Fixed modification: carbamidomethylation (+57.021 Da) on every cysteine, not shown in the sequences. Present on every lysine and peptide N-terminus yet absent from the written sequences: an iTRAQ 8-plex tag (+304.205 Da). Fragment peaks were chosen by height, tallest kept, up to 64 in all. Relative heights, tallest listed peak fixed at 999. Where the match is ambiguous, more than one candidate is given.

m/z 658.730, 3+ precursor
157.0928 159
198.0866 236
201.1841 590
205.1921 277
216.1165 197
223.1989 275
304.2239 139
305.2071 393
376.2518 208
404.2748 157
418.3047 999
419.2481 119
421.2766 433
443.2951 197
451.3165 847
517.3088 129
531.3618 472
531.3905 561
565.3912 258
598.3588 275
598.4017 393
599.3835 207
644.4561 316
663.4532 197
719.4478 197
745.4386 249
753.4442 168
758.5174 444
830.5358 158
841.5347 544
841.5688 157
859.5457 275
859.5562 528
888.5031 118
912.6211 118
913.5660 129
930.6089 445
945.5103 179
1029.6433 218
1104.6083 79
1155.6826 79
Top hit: IILNTAVAEFFK 0.99
Modified residues: only the fixed ones; Molecular formula: C80[13C]14H152N20[15N]2O23; Intensity explained: 45%; Cleavages seen: 9 of 11; Source protein: CCR4-NOT transcription complex subunit 10 (CNOT10, A0ABI7WC13); Order not shown by the fragments: A8-F10
Explained peaks: 418.3047 b1 | 451.3165 y1 | 531.3905 b2 | 841.5347 b5-H2O | 859.5562 b5 | 930.6089 b6 | 758.5174 b4 | 598.4017 y2 | 644.4561 b3 | 1029.6433 b7 | 913.5660 b6-NH3

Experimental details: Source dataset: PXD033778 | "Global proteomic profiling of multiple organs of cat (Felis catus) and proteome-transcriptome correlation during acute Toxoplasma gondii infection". Source organism: Felis catus. The sample: time: 7 days post-infection. Proteins were digested with trypsin. MS used: TripleTOF 5600.